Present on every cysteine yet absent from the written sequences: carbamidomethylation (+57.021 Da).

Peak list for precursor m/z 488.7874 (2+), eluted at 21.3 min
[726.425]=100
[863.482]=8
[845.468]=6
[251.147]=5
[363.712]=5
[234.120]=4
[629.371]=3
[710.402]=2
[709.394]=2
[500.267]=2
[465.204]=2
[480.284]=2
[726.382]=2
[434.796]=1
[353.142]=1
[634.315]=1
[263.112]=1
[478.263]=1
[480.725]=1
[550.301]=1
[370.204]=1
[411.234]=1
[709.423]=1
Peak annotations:
| m/z | ion |
|---|---|
| 726.425 | y6+ |
| 863.482 | y7+ |
| 251.147 | b2+ |
| 363.712 | y6++ |
| 629.371 | y5+ |
| 709.394 | y6-NH3+ |
First choice: IHPLNNLR
Reliability: 0.75
Observed mass: 975.560 Da

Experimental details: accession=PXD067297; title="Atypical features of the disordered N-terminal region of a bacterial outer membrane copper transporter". Species sampled: Caulobacter vibrioides NA1000. Experimental condition: strain: NA1000; medium: PYE. Proteins were proteolysed with trypsin. Measurements were performed with timsTOF Pro as the instrument.